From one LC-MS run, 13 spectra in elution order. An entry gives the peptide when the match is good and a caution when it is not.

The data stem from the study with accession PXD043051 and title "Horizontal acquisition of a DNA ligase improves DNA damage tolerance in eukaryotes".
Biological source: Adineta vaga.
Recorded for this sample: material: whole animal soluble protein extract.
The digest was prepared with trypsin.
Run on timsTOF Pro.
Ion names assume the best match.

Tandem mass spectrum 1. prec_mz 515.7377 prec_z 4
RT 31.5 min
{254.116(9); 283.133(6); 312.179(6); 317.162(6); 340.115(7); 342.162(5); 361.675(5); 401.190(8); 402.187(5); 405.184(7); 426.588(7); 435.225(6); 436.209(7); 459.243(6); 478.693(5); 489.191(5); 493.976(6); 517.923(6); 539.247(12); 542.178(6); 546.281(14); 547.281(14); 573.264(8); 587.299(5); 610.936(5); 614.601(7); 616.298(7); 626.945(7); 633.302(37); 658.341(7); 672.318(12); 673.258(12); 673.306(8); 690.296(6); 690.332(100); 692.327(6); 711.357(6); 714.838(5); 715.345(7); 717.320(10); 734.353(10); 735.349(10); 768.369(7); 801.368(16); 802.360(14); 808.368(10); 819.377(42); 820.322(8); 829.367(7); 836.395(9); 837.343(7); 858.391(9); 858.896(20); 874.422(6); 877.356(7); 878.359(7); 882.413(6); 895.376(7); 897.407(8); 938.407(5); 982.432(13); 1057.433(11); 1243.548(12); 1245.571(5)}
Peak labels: 312.179 y2, 459.243 y3, 546.281 y4, 633.302 y5, 317.162 y5 2+, 690.332 y6, 819.377 y7, 982.432 y8, 1243.548 y11, 714.838 y12 2+, 858.391 y15 2+, 938.407 y16 2+, 874.422 b8, 672.318 y6-H2O, 673.306 y6-NH3, 801.368 y7-H2O, 802.360 y7-NH3, 401.190 y7-H2O 2+, 715.345 y12 2+ iso1
Peptide: ALC[Carbamidomethyl]TGEK[Carbamidomethyl]GFGYEGSSFHR
P(correct): 85%

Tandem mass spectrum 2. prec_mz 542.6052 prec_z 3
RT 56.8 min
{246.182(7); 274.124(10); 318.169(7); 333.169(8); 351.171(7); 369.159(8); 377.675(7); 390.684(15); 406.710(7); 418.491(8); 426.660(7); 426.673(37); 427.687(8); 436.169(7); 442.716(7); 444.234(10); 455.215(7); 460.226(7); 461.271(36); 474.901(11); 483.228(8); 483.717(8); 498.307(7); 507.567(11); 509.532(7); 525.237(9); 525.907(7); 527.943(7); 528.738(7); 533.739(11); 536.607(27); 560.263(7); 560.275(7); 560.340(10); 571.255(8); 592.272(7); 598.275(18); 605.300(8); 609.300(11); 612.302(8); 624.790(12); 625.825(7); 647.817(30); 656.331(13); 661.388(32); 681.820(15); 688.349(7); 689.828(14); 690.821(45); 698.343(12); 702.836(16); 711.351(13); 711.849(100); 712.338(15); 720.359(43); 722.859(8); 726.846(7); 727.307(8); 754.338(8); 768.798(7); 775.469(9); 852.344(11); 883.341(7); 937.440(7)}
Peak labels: 246.182 y2, 461.271 y4, 560.340 y5, 661.388 y6, 656.331 y12 2+, 720.359 y13 2+, 852.344 b8, 647.817 y12-NH3 2+, 711.351 y13-H2O 2+, 711.849 y13-NH3 2+, 536.607 precursor-H2O 3+
Peptide: SVQLVGDDLTVTNVK with a calcium ion in place of two protons (+37.947 Da); the site is not settled
P(correct): 90%

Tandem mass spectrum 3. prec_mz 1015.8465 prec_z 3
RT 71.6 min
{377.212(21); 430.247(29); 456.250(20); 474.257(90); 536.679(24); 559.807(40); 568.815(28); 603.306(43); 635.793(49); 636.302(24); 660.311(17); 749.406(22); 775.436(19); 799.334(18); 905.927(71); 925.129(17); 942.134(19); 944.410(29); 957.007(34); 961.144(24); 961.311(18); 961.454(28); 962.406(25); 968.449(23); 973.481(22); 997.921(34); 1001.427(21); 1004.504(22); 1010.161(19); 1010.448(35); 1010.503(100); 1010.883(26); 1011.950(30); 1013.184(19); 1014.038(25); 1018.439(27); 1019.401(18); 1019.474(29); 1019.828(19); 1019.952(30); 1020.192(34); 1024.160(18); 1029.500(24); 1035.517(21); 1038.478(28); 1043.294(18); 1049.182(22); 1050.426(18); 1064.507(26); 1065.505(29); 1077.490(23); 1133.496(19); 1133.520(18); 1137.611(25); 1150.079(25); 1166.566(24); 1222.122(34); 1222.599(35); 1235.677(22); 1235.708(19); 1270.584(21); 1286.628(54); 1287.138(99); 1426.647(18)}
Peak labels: 474.257 y4, 603.306 y5, 961.454 y8, 1133.520 y10, 1270.584 y11, 635.793 y11 2+, 905.927 y16 2+, 1064.507 y19 2+, 568.815 b11 2+, 1235.677 b12, 957.007 b18 2+, 1222.122 b23 2+, 1286.628 b24 2+, 456.250 y4-H2O, 559.807 b11-H2O 2+, 1010.161 precursor-NH3 3+, 1287.138 b24 2+ iso1
Peptide: K[Methyl]IGYASQGVAFVPISGWHGDNMIEPTEK
P(correct): 35%

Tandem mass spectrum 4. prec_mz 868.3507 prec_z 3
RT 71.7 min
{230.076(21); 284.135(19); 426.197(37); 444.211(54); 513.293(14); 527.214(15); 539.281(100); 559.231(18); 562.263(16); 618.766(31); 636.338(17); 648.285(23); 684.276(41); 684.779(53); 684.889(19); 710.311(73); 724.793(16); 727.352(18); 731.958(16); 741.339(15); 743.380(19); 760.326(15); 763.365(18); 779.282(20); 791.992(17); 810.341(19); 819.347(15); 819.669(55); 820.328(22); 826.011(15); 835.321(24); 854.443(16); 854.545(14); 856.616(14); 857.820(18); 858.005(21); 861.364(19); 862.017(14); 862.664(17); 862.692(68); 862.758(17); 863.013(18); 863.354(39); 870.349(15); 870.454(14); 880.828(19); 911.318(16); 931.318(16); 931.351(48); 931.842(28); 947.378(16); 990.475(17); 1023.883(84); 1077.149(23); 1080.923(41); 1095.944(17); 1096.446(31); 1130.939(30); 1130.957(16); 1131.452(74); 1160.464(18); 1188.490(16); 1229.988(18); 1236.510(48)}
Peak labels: 284.135 y2, 1236.510 y11, 618.766 y11 2+, 724.793 y13 2+, 760.326 y14 2+, 1023.883 y18 2+, 1130.957 y20 2+, 230.076 b2, 444.211 b4, 743.380 b6, 426.197 b4-H2O, 539.281 b5-H2O, 862.692 precursor-NH3 3+
Peptide: DNLTLWTSDAPDADEANPPEEHQ with a calcium ion in place of two protons (+37.947 Da) (unlocalised)
P(correct): 40%

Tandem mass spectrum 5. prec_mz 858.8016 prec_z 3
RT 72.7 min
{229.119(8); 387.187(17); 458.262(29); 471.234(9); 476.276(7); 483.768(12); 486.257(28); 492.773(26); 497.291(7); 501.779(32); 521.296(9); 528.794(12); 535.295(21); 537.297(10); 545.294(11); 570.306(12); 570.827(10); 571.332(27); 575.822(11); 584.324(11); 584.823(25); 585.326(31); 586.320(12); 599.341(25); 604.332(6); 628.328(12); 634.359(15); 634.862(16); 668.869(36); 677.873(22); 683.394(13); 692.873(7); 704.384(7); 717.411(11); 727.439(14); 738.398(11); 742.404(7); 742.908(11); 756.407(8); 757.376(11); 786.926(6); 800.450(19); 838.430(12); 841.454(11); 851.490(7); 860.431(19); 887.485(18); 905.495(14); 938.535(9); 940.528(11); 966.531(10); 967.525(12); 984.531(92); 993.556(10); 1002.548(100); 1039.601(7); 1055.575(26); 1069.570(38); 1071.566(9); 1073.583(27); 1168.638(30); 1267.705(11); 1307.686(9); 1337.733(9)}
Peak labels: nothing assigned
Peptide: unassigned

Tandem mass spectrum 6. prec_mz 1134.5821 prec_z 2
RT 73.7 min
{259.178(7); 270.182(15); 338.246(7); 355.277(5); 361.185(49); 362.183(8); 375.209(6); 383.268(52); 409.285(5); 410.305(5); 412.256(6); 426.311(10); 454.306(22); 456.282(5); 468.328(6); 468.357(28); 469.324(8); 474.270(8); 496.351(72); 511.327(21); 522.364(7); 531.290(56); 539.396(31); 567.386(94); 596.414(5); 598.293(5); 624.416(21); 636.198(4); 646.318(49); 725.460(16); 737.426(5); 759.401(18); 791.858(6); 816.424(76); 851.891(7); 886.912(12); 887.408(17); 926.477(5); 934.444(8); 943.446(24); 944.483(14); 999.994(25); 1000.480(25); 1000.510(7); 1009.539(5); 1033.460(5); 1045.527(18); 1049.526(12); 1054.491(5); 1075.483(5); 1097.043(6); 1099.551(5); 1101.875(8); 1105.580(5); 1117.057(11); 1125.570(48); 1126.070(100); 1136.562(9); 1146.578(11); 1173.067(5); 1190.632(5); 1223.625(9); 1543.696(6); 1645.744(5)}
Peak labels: 361.185 y3, 474.270 y4, 531.290 y5, 646.318 y6, 759.401 y7, 816.424 y8, 944.483 y9, 1045.527 y10, 1146.578 y11, 1543.696 y15, 886.912 y18 2+, 943.446 y19 2+, 999.994 y20 2+, 1049.526 y21 2+, 270.182 b3, 383.268 b4, 496.351 b5, 567.386 b6, 624.416 b7, 725.460 b8, 1223.625 b13, 926.477 y9-H2O, 934.444 y19-H2O 2+, 468.357 a5, 539.396 a6, 596.414 a7, 1125.570 precursor-H2O 2+, 1126.070 precursor-NH3 2+, 887.408 y18 2+ iso1
Peptide: GLVLLAGTD[Dehydrated]GENTTQGLDGLGER
P(correct): 40%
Next best: GLVLLAGTDGE[Dehydrated]NTTQGLDGLGER 40%
The fragments leave the site open.

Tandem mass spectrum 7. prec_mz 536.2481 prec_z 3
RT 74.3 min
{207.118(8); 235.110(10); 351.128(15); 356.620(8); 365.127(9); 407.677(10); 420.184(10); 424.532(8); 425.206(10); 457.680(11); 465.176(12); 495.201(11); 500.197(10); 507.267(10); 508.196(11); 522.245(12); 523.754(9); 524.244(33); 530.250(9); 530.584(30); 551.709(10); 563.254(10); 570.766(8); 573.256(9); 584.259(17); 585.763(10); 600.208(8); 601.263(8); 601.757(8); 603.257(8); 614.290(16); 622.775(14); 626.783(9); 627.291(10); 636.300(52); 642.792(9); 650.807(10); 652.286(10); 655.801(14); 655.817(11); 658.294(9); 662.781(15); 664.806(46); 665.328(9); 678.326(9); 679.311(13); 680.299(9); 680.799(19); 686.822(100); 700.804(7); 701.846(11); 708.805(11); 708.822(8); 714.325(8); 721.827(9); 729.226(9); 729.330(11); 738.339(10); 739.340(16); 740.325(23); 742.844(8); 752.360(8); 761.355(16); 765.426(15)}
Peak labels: 765.426 y7, 636.300 y11 2+, 686.822 y12 2+, 235.110 b2, 600.208 b5, 729.226 b6, 627.291 y11-H2O 2+, 207.118 a2, 530.250 precursor-H2O 3+, 530.584 precursor-NH3 3+
Peptide: SFTPEEISSMVLTK with a calcium ion in place of two protons (+37.947 Da); the site is not settled
P(correct): 30%

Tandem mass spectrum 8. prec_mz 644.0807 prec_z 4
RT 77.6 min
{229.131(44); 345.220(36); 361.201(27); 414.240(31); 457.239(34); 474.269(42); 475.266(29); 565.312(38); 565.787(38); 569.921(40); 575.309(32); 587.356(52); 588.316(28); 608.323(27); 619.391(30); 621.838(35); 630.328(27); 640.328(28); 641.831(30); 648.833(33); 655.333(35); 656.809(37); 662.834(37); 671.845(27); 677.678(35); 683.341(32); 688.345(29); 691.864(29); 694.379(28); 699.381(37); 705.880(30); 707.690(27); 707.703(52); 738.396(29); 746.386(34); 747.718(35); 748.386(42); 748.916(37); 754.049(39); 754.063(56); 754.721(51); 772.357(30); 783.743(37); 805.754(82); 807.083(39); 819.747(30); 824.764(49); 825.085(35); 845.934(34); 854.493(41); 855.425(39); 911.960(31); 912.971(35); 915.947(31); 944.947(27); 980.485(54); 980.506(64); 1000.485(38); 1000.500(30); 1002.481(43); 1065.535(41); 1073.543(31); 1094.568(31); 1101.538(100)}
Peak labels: 345.220 y3, 474.269 y4, 587.356 y5, 1000.485 y9, 1101.538 y10, 671.845 y12 2+, 855.425 y15 2+, 911.960 y16 2+, 608.323 y16 3+, 980.506 y17 2+, 677.678 y18 3+, 1073.543 y19 2+, 805.754 y22 3+, 824.764 y23 3+, 1094.568 b11, 915.947 b17 2+, 457.239 y4-NH3, 662.834 y12-H2O 2+
Peptide: TGGVLDAHLVMHQLTC[Carbamidomethyl]N[Ammonia-loss]GVLEGIR
P(correct): 70%

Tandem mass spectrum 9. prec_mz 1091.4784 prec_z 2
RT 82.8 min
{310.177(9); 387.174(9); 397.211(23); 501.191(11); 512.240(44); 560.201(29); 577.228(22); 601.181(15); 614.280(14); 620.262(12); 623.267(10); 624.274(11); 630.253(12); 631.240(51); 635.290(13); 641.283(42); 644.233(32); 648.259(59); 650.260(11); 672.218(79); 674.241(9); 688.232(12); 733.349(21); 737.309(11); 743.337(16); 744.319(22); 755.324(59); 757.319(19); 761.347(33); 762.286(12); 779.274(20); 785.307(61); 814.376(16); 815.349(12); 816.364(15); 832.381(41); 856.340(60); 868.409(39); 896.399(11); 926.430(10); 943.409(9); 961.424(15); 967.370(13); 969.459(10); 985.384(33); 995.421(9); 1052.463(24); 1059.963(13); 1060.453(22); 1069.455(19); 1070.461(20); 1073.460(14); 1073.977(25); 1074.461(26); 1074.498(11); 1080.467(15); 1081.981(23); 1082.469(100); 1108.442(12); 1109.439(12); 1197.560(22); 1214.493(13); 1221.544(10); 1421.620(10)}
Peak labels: 310.177 y2, 397.211 y3, 512.240 y4, 641.283 y5, 755.324 y6, 868.409 y7, 969.459 y8, 1108.442 y9, 1221.544 y10, 1421.620 y12, 577.228 b5, 648.259 b6, 761.347 b7, 832.381 b8, 961.424 b9, 1074.498 b10, 623.267 y5-H2O, 737.309 y6-H2O, 560.201 b5-NH3, 630.253 b6-H2O, 631.240 b6-NH3, 743.337 b7-H2O, 744.319 b7-NH3, 814.376 b8-H2O, 815.349 b8-NH3, 943.409 b9-H2O, 1082.469 precursor-H2O 2+, 1109.439 y9 iso1
Peptide: QAFDDAIAELDTLNEDSYK plus an aluminium ion in place of three protons (+23.958 Da), site not determined
P(correct): 90%

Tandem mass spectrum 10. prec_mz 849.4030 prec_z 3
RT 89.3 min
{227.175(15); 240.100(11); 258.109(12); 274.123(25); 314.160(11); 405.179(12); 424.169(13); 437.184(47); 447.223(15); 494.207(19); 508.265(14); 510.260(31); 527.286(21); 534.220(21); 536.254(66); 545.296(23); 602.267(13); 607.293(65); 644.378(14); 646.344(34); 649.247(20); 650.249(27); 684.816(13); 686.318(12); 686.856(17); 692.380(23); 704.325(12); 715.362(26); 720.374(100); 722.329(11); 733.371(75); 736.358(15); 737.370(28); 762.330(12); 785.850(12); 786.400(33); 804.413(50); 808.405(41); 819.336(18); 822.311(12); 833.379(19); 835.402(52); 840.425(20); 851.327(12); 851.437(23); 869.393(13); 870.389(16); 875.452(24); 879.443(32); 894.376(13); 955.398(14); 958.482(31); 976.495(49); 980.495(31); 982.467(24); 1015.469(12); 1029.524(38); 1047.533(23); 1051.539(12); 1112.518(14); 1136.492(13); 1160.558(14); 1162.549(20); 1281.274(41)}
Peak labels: 545.296 y5, 646.344 y6, 733.371 y7, 804.413 y8, 875.452 y9, 976.495 y10, 1047.533 y11, 274.123 b2, 437.184 b3, 536.254 b4, 607.293 b5, 720.374 b6, 835.402 b7, 982.467 b8, 527.286 y5-H2O, 715.362 y7-H2O, 786.400 y8-H2O, 958.482 y10-H2O, 1029.524 y11-H2O, 1160.558 y12-H2O, 692.380 a6, 240.100 internal EQ-H2O, 258.109 internal EQ, 405.179 internal FEQ, 447.223 internal ALDF, 494.207 internal C[Carbamidomethyl]YVA, 534.220 internal FEQE
Peptide: LC[Carbamidomethyl]YVALDFEQEMATAASTS[Dehydrated]SLEK
P(correct): 30%
Next best: LC[Carbamidomethyl]YVALDFEQEMATAASTSS[Dehydrated]LEK 30%; LC[Carbamidomethyl]YVALDFEQEMATAASTSSLE[Dehydrated]K 20%
The fragments leave the site open.

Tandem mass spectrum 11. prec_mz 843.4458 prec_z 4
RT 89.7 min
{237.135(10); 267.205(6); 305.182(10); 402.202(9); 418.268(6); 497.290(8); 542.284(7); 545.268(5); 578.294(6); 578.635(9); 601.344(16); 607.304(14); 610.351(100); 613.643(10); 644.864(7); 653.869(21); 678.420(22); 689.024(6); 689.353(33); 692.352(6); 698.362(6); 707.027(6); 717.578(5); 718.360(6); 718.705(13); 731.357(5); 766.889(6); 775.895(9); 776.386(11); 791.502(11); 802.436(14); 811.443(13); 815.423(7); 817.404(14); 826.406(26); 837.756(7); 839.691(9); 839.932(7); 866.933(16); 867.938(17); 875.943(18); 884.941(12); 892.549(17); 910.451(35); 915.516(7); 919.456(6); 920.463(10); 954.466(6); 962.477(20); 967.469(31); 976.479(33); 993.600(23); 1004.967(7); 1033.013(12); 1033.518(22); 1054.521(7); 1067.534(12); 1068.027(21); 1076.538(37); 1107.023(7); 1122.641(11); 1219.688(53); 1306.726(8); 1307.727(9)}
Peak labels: 305.182 y3, 418.268 y4, 678.420 y6, 791.502 y7, 892.549 y8, 993.600 y9, 1122.641 y10, 1219.688 y11, 610.351 y11 2+, 1306.726 y12, 653.869 y12 2+, 976.479 b18 2+, 1033.013 b19 2+, 689.024 b19 3+, 1076.538 b20 2+, 601.344 y11-H2O 2+, 644.864 y12-H2O 2+, 967.469 b18-H2O 2+, 1067.534 b20-H2O 2+, 1068.027 b20-NH3 2+, 542.284 internal PETTL, 689.353 internal PETTLF, 1033.518 b19 2+ iso1, 1307.727 y12 iso1
Peptide: AHFVS[Formyl]NIDGTHISETVSKLSPETTLFIIASK
P(correct): 5%
Next best: AHFVSNIDGTHIS[Formyl]ETVSKLSPETTLFIIASK 5%; AHFVSNIDGTHISETVS[Formyl]KLSPETTLFIIASK 5%; AHFVSNIDGT[Formyl]HISETVSKLSPETTLFIIASK 5%
The fragments leave the site open.

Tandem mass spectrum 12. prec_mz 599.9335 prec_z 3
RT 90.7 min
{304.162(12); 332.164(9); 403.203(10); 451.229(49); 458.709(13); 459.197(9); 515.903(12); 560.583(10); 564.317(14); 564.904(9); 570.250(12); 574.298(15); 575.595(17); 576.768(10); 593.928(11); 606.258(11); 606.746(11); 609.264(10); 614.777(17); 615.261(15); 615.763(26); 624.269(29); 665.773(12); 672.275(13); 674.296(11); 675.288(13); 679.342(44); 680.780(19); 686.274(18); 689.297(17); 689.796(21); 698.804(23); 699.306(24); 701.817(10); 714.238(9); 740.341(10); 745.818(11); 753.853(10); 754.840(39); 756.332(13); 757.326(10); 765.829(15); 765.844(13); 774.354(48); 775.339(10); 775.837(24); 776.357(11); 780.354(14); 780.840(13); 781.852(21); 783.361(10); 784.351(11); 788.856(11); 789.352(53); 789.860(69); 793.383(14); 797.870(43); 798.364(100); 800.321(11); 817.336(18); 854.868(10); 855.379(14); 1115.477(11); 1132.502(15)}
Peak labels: 304.162 y2, 451.229 y3, 564.317 y4, 817.336 y6, 458.709 y7 2+, 754.840 y12 2+, 798.364 y13 2+, 403.203 b4, 686.274 y5-NH3, 800.321 y6-NH3, 1132.502 y9-H2O, 624.269 y10-NH3 2+, 689.297 y11-H2O 2+, 689.796 y11-NH3 2+, 789.352 y13-H2O 2+, 789.860 y13-NH3 2+, 854.868 y14-H2O 2+, 855.379 y14-NH3 2+, 593.928 precursor-H2O 3+, 332.164 internal MSI
Peptide: AMSIMNSFVNDIFER plus an aluminium ion in place of three protons (+23.958 Da), site not determined
P(correct): 90%

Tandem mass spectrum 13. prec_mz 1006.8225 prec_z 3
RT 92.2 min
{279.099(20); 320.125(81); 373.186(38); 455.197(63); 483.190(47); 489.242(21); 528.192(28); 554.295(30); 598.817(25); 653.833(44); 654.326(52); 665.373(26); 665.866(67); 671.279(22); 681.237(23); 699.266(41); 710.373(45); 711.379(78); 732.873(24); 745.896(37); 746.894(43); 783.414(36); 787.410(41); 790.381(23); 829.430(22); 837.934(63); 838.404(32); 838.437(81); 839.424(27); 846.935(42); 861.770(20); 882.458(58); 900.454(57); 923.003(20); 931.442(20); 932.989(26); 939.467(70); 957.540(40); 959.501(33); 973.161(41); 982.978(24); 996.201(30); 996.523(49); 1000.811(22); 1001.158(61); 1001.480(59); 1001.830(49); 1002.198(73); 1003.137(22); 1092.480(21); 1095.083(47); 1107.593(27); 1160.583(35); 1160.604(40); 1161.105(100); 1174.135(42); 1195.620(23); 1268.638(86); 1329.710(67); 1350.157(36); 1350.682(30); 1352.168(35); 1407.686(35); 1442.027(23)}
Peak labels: 711.379 y6, 1107.593 y10, 554.295 y10 2+, 846.935 y15 2+, 882.458 y16 2+, 1095.083 y20 2+, 900.454 y24 3+, 1407.686 y25 2+, 320.125 b3, 837.934 y15-H2O 2+, 1000.811 precursor-H2O 3+, 1001.158 precursor-NH3 3+, 838.437 y15-H2O 2+ iso1
Peptide: GFDFN[Deamidated]TM[Oxidation]NVLVALEQQSPDIAQAVHEK
P(correct): 80%